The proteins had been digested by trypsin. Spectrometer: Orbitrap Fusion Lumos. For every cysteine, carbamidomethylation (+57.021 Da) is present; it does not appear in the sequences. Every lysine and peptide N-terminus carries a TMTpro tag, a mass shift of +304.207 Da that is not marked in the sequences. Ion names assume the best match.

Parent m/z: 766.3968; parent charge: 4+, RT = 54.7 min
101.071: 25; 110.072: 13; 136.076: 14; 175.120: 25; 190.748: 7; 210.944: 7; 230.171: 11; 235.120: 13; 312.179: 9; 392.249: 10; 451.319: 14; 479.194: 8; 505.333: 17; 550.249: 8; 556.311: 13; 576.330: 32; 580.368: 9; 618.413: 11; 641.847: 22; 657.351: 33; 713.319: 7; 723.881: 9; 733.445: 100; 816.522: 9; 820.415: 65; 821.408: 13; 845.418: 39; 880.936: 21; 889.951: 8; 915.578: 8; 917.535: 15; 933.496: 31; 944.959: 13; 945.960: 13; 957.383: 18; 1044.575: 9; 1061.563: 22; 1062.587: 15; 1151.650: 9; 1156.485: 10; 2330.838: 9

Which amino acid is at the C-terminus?
It is arginine (R).

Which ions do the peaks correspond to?
175.120 y1+ +R, 312.179 y2+ +H, 556.311 y4+ +LM, 657.351 y5+ +T, 820.415 y6+ +Y, 933.496 y7+ +I, 1061.563 y8+ +Q, 392.249 b1+ +S, 505.333 b2+ +L, 618.413 b3+ +L, 733.445 b4+ +D, 917.535 b6+ +PS, 1151.650 b8+ +PH, 576.330 b8++, 641.847 b9++ +M, 845.418 b12++ +YED, 880.936 b13++ +A, 944.959 b14++ +Q, 235.120 int. PH, 550.249 int. PSPHM, 101.071 imm. Q, 110.072 imm. H, 136.076 imm. Y

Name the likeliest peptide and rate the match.
* SLLDPSPHMYEDAQLQIYTLMHR - 0.99